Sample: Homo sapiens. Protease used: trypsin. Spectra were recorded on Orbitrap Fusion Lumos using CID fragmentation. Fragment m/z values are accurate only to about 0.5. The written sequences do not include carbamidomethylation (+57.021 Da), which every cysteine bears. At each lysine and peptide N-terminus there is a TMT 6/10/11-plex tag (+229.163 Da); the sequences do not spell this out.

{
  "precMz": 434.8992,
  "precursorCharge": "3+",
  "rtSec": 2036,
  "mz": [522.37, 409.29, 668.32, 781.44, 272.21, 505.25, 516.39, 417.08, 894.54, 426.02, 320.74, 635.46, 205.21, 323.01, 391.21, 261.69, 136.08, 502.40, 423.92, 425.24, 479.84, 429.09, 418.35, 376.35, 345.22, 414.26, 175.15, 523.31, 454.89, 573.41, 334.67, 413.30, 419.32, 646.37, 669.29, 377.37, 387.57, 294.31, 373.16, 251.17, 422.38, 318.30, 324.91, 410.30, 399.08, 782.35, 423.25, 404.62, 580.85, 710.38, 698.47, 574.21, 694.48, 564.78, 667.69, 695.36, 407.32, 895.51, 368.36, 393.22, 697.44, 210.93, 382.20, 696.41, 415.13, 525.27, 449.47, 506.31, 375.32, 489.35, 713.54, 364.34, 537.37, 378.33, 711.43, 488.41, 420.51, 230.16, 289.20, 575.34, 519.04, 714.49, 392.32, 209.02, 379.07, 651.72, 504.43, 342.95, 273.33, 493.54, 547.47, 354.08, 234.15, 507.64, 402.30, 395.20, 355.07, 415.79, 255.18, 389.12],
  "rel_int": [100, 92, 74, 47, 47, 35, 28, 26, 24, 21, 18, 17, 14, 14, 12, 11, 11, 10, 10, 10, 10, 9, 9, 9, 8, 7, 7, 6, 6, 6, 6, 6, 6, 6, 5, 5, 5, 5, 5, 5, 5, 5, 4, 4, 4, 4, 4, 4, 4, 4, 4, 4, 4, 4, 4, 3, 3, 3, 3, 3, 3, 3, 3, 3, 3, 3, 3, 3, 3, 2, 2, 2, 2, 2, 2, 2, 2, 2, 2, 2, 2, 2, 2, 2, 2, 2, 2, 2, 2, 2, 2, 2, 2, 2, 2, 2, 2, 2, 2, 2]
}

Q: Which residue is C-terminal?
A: That is arginine (R).

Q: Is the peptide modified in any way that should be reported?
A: No, none.

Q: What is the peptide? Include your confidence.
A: DCYLLHPR
Posterior probability: 99%

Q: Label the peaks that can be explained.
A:
- y1 +R, 175.15
- y2 +P, 272.21
- y3 +H, 409.29
- y3++, 205.21
- y4 +L, 522.37
- y4++, 261.69
- y5 +L, 635.46
- y5++, 318.30
- y7++ +CY, 479.84
- b1 +D, 345.22
- b2 +C, 505.25
- b3 +Y, 668.32
- b4 +L, 781.44
- b5 +L, 894.54
- b6++ +H, 516.39
- b4++ or y3-H2O, 391.21
- prec-H2O+++, 429.09
- immonium Y, 136.08
- y3 isotope, 410.30
- b2 isotope, 506.31
- y4 isotope, 523.31
- b3 isotope, 669.29
- b4 isotope, 782.35
- b5 isotope, 895.51

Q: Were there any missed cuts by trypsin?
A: No, none.

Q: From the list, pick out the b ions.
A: b1, b2, b3, b4, b5 and b6.

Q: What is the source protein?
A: Tectonic-3 (TCTN3, Q6NUS6), residues 108 to 115.